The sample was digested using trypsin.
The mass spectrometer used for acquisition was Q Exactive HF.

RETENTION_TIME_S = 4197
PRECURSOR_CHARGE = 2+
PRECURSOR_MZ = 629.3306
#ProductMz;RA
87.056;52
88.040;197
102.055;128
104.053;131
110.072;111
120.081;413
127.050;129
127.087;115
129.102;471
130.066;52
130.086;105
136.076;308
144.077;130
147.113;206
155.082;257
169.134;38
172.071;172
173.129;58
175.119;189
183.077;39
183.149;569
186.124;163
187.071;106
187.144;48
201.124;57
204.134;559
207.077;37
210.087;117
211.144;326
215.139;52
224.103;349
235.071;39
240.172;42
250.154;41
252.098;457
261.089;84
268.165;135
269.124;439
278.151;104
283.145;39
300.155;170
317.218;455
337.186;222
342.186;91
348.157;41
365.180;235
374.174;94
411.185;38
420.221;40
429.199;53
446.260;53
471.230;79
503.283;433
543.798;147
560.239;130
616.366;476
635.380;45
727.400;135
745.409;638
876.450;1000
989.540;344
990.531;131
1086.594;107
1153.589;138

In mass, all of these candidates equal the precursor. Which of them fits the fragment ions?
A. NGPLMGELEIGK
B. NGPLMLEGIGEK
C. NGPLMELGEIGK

Chosen: C (NGPLMELGEIGK).

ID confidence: 99%
Fragment matches:
  87.056 a1
  102.055 imm(E)
  104.053 imm(M)
  127.087 internal GP-CO
  129.102 y1-H2O
  130.086 y1-NH3
  144.077 a2
  147.113 y1
  155.082 internal GP
  172.071 b2
  183.149 internal PL-CO
  186.124 y2-H2O
  187.071 internal GE
  204.134 y2
  211.144 internal PL
  252.098 b3-NH3
  261.089 internal ME
  268.165 internal GPL
  269.124 b3
  300.155 internal ELG
  317.218 y3
  342.186 internal PLM
  365.180 b4-NH3
  374.174 internal LME
  429.199 internal ELGE
  446.260 y4
  471.230 internal PLME
  503.283 y5
  543.798 y10++
  616.366 y6
  727.400 y7-H2O
  745.409 y7
  876.450 y8
  989.540 y9
  1086.594 y10